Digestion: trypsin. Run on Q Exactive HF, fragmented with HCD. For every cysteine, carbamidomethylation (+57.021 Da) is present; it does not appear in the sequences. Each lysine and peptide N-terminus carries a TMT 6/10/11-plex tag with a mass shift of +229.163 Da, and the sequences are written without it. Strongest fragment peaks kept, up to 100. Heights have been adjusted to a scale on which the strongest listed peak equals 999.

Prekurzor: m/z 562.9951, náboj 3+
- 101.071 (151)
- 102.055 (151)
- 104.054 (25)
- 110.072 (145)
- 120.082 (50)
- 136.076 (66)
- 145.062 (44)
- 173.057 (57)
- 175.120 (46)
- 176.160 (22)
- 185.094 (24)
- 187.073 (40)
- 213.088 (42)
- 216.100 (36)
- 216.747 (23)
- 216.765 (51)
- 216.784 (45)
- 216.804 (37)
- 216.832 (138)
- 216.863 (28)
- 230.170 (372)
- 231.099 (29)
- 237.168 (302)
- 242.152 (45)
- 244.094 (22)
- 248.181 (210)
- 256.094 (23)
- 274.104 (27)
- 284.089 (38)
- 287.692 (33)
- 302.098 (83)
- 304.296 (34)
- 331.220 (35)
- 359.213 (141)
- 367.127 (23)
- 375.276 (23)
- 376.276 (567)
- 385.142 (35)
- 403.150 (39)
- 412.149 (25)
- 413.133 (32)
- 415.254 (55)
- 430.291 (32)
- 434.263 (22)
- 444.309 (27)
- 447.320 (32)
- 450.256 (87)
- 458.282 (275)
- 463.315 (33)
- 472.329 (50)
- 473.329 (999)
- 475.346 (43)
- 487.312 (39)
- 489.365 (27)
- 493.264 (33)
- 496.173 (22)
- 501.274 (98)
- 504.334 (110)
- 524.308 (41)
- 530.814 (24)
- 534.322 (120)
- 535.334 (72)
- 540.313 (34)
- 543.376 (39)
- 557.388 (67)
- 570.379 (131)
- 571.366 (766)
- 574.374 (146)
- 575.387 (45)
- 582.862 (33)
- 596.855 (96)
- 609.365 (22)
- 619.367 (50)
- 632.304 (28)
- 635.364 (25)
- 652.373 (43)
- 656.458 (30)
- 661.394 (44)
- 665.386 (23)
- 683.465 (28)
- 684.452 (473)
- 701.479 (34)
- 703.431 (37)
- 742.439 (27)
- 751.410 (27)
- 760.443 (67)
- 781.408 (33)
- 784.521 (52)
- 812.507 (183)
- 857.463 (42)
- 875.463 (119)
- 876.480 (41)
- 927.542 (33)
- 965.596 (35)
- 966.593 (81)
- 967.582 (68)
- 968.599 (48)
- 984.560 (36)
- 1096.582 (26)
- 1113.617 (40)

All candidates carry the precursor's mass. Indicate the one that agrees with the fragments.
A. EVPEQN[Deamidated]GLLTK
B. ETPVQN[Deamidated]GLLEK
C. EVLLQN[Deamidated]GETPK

Chosen: C (EVLLQN[Deamidated]GETPK).

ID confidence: 0.99
Annotation:
376.276 y1 +K
473.329 y2 +P
237.168 y2(2+)
574.374 y3 +T
287.692 y3(2+)
703.431 y4 +E
760.443 y5 +G
875.463 y6 +N[Deamidated]
359.213 b1 +E
458.282 b2 +V
571.366 b3 +L
684.452 b4 +L
812.507 b5 +Q
927.542 b6 +N[Deamidated]
984.560 b7 +G
742.439 y5-H2O
857.463 y6-H2O
493.264 y7-H2O(2+)
1096.582 b8-NH3
331.220 a1
430.291 a2
543.376 a3
656.458 a4
145.062 int N[Deamidated]G-CO
173.057 int N[Deamidated]G
187.073 int GE
213.088 int ET-H2O
216.100 int QN[Deamidated]-CO
231.099 int ET
242.152 int LQ
244.094 int QN[Deamidated]
284.089 int N[Deamidated]GE-H2O
302.098 int N[Deamidated]GE
403.150 int N[Deamidated]GET
101.071 imm. Q
102.055 imm. E
230.170 tag ion